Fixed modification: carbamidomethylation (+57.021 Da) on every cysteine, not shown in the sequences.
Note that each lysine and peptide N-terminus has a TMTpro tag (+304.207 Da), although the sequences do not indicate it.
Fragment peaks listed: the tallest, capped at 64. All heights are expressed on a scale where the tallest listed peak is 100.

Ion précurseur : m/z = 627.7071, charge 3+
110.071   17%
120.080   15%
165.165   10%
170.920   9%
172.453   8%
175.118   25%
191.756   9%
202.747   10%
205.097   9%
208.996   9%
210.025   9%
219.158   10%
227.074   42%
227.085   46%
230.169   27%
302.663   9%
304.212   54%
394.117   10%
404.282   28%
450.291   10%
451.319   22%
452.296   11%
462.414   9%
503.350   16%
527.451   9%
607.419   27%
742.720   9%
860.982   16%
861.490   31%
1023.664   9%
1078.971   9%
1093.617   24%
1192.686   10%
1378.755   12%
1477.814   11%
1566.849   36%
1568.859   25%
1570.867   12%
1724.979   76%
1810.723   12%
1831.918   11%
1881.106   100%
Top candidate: VVWVEELDKR
Est. probability: 0.50
Other candidates: VVWVEEIDKR, 0.50
Peak identities (first sequence): [(175.12, "y1"), (304.21, "y2++"), (404.28, "b1"), (503.35, "b2"), (607.42, "y2"), (1093.62, "y6"), (1192.69, "y7"), (1378.76, "y8"), (1477.81, "y9"), (1881.11, "precursor")]

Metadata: The sample comes from Rattus norvegicus. Proteins were subjected to digestion with trypsin. Source instrument: Orbitrap Exploris 480. Processing: isotope clusters collapsed and converted to charge 1; other peaks left as measured.